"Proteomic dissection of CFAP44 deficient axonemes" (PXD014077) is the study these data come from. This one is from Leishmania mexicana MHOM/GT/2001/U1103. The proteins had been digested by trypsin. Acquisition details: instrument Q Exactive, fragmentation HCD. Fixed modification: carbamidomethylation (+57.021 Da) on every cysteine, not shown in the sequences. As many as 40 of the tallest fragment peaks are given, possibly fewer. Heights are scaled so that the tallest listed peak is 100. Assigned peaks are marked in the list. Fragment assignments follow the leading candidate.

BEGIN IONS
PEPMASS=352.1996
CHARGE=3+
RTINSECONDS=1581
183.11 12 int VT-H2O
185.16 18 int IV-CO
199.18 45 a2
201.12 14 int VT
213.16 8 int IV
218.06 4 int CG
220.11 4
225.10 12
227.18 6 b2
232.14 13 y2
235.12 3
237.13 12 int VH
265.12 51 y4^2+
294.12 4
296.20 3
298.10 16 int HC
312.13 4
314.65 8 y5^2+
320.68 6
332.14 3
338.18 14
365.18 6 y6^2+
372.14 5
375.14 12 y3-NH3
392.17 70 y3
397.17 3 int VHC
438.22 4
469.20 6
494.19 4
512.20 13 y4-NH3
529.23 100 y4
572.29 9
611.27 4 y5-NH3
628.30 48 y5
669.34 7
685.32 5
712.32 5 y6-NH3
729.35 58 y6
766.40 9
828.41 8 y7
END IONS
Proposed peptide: LIVTVHCGR
Estimated confidence: 99%
Other contenders: none
Modifications: only the fixed ones
Formula: C45H79N15O12S
Error: +1.5 ppm
Share of listed intensity explained: 84%
Observed mass: 1053.577 Da
Residues the ladder does not order: G8-R9
Likely also present: SHSVEFPAHPPPHYR (5+), giving 225.10 is b2, 312.13 is b3, 338.18 is y2, 572.29 is y4, 669.34 is y5, 766.40 is y6